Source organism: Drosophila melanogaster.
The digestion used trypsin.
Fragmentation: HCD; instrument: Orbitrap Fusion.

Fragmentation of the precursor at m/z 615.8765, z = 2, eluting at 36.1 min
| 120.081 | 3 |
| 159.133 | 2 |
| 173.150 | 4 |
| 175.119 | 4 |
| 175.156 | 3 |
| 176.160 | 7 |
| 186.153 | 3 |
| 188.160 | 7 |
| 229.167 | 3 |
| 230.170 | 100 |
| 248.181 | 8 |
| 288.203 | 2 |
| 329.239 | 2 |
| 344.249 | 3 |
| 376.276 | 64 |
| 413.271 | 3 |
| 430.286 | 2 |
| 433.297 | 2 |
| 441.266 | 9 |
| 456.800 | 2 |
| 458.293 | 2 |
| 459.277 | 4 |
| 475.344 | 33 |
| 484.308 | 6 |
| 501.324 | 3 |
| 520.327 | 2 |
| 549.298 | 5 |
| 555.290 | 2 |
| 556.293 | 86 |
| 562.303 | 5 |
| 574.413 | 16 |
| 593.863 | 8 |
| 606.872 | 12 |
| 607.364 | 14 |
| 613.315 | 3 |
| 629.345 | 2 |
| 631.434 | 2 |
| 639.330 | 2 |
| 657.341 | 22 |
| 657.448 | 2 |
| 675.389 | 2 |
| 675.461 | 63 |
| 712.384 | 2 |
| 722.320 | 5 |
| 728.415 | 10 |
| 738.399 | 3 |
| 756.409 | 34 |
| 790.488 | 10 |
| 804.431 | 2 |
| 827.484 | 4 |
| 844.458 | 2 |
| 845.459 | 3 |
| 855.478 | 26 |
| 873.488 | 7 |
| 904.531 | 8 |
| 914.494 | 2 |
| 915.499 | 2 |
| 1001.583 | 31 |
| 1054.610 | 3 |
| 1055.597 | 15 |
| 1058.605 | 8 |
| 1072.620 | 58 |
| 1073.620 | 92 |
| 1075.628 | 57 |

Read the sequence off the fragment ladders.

The precursor ion (m/z 615.8765, charge 2+) has a neutral mass of 1229.738 Da.

y ladder, read from the C-terminal end, beginning with water plus a proton (19.018):
y1 376.276: +357.258 = K(+229.16)
y2 475.344: +99.068 = V
y3 574.413: +99.069 = V
y4 675.461: +101.048 = T
y5 790.488: +115.027 = D
y6 904.531: +114.043 = N
Delta (MH+ - last y): 326.21 = P with the terminal +229.16

b-ion series, N-terminus onward, starting at 1.007 (a proton):
b2 441.266: +440.259 = tentatively N + P, after taking off the terminal +229.16, order unknown
b3 556.293: +115.027 = D
b4 657.341: +101.048 = T
b5 756.409: +99.068 = V
b6 855.478: +99.069 = V
Remaining mass between the last b ion and MH+ - H2O: 357.26 = K(+229.16)

Peptide match [+229.1629]-PNDTVVK[+229.1629]; calc. mass 1229.739 Da.

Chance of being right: 99%
Peaks accounted for:
m/z 230.17: tag ion
m/z 376.28: y1
m/z 413.27: a2
m/z 441.27: b2
m/z 475.34: y2
m/z 556.29: b3
m/z 574.41: y3
m/z 606.87: p-H2O++
m/z 607.36: p-NH3++
m/z 629.35: a4
m/z 639.33: b4-H2O
m/z 657.34: b4
m/z 657.45: y4-H2O
m/z 675.46: y4
m/z 728.42: a5
m/z 738.40: b5-H2O
m/z 756.41: b5
m/z 790.49: y5
m/z 827.48: a6
m/z 855.48: b6
m/z 904.53: y6